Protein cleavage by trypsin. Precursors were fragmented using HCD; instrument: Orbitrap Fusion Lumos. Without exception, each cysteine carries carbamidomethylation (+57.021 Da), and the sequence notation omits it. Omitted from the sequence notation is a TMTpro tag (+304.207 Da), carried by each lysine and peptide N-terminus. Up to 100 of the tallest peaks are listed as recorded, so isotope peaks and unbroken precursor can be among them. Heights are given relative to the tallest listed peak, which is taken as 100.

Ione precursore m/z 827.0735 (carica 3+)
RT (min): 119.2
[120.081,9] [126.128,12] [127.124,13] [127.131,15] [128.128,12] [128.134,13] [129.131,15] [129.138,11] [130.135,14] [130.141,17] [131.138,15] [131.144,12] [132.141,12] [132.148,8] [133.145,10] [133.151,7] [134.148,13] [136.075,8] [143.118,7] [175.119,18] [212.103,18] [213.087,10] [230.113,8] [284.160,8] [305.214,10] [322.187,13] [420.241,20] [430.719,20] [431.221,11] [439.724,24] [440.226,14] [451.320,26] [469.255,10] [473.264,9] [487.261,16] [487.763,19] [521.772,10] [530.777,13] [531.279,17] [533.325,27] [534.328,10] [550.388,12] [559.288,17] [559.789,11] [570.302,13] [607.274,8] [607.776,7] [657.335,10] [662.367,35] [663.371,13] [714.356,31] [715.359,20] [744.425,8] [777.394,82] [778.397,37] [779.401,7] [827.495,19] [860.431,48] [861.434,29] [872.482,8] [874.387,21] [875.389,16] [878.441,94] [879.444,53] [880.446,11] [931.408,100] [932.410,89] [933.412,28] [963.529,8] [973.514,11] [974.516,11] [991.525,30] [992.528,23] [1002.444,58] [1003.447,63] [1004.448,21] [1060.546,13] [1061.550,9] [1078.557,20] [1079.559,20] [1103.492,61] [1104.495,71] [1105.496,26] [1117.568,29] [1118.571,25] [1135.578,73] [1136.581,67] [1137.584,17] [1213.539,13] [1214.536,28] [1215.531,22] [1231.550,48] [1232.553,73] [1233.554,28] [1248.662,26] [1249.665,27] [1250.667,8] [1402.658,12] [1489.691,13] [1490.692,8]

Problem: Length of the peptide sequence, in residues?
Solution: The peptide is 20 residues long.

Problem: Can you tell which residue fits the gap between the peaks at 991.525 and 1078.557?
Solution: They sit 87.032 apart, and that matches serine (S) (residue mass 87.032).

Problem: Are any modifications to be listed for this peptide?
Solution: Nope.

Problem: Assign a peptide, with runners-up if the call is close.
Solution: DIEDTLSGIQTAGCGSTFFR - 0.99

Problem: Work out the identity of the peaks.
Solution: 175.119: y1, 322.187: y2, 469.255: y3, 570.302: y4, 657.335: y5, 714.356: y6, 874.387: y7, 931.408: y8, 1002.444: y9, 1103.492: y10, 1231.550: y11, 420.241: b1, 533.325: b2, 662.367: b3, 777.394: b4, 878.441: b5, 991.525: b6, 1078.557: b7, 1135.578: b8, 1248.662: b9, 1213.539: y11-H2O, 607.274: y11-H2O^2, 860.431: b5-H2O, 973.514: b6-H2O, 1060.546: b7-H2O, 1117.568: b8-H2O, 963.529: a6, 212.103: int. QT-H2O, 230.113: int. QT, 120.081: immonium F, 305.214: tag ion, 126.128: reporter ion, 127.124: reporter ion, 127.131: reporter ion, 128.128: reporter ion, 128.134: reporter ion, 129.131: reporter ion, 129.138: reporter ion, 130.135: reporter ion, 130.141: reporter ion, 131.138: reporter ion, 131.144: reporter ion, 132.141: reporter ion, 132.148: reporter ion, 133.145: reporter ion, 133.151: reporter ion, 134.148: reporter ion, 534.328: b2 isotope, 607.776: y11-H2O^2 isotope, 663.371: b3 isotope, 715.359: y6 isotope, 778.397: b4 isotope, 779.401: b4 2nd isotope, 861.434: b5-H2O isotope, 875.389: y7 isotope, 879.444: b5 isotope, 880.446: b5 2nd isotope, 932.410: y8 isotope, 933.412: y8 2nd isotope, 974.516: b6-H2O isotope, 992.528: b6 isotope, 1003.447: y9 isotope, 1004.448: y9 2nd isotope, 1061.550: b7-H2O isotope, 1079.559: b7 isotope, 1104.495: y10 isotope, 1105.496: y10 2nd isotope, 1118.571: b8-H2O isotope, 1136.581: b8 isotope, 1137.584: b8 2nd isotope, 1232.553: y11 isotope, 1233.554: y11 2nd isotope, 1249.665: b9 isotope, 1250.667: b9 2nd isotope

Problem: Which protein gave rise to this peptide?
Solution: Calcium uptake protein 2, mitochondrial (MICU2, Q8IYU8), residues 131 to 150.

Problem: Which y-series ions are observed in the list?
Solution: y1, y2, y3, y4, y5, y6, y7, y8, y9, y10 and y11.

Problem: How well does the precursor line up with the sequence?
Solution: With a calculated m/z of 827.0747, the error comes to -1.4 ppm.